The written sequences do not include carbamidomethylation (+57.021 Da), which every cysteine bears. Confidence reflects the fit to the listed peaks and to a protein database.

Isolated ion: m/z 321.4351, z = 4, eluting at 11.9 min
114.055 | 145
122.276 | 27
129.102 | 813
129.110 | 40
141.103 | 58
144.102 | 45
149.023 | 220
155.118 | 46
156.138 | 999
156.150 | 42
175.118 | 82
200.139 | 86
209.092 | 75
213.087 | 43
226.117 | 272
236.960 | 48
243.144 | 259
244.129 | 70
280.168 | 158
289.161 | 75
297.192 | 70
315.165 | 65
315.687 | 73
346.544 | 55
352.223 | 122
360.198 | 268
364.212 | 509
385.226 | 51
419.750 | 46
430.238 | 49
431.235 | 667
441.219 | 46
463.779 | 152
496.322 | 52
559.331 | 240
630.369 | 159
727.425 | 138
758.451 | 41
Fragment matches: y1 (175.118); y2 (289.161); y3 (360.198); y4 (431.235); y5 (559.331); y5(2+) (280.168); y6 (630.369); y6(2+) (315.687); y7 (727.425); y7(2+) (364.212); y7(3+) (243.144); y9(2+) (463.779); y10(3+) (352.223); b1 (114.055); y8-17(2+) (419.750); int. KA (200.139); int. DK (244.129); int. AKP (297.192); int. DKA (315.165)
Top candidate: (ac)-ADKAKPAKAANR
Probability correct: 99%
Molecular formula: C54H95N19O17 | Intensity explained: 53% | Measured neutral mass: 1281.711 Da | Stretches of unproven order: A4-K5

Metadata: Sample origin: Homo sapiens. Proteolysis: trypsin. Tandem mass spectra were obtained by HCD.